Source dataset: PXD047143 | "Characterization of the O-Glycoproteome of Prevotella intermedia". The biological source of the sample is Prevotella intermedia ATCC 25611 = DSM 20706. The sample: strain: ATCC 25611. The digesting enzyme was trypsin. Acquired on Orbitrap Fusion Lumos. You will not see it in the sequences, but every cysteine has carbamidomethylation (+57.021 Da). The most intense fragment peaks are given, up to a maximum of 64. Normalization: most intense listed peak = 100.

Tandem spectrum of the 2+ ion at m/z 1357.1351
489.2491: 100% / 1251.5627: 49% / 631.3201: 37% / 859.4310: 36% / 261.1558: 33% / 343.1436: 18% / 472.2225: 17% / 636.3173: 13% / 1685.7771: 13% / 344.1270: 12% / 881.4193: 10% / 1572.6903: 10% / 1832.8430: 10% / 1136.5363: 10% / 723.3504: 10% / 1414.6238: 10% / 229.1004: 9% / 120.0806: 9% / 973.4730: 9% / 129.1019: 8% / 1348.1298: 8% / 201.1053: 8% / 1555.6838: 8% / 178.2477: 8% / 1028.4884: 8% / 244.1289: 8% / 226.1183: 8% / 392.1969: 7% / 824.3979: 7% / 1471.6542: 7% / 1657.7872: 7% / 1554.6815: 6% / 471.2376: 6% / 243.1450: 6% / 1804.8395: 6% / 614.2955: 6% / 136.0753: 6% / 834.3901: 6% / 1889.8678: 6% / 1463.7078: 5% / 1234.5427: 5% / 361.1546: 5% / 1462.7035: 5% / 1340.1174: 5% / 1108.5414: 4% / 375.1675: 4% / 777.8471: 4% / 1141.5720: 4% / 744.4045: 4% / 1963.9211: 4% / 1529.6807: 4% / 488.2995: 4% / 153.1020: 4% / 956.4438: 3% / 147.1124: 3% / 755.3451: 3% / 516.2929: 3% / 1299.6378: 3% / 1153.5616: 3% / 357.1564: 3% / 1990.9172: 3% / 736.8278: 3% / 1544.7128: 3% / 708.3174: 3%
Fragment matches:
147.11: y1 +K
261.16: y2 +N
392.20: y3 +M
489.25: y4 +P
636.32: y5 +F
723.35: y6 +S
824.40: y7 +T
881.42: y8 +G
1028.49: y9 +F
1141.57: y10 +L
1299.64: y12 +GT
1462.70: y13 +Y
516.29: b4
631.32: b5 +D
744.40: b6 +L
859.43: b7 +D
973.47: b8 +N
1136.54: b9 +Y
1251.56: b10 +D
1414.62: b11 +Y
1471.65: b12 +G
1572.69: b13 +T
1685.78: b14 +L
1832.84: b15 +F
1889.87: b16 +G
1990.92: b17 +T
129.10: y1-H2O
243.15: y2-H2O
244.13: y2-NH3
375.17: y3-NH3
471.24: y4-H2O
472.22: y4-NH3
614.30: b5-NH3
956.44: b8-NH3
1234.54: b10-NH3
1554.68: b13-H2O
1555.68: b13-NH3
777.85: b13-H2O++
834.39: b14-H2O++
488.30: a4
1108.54: a9
1657.79: a14
1348.13: p-H2O++
201.11: int. PM-CO
229.10: int. PM
343.14: int. PMN
120.08: imm. F
136.08: imm. Y
1463.71: y13 13C
Potential peptides:
  (+26)-RGYLDLDNYDYGTLFGTSFPMNK (medium, 70%)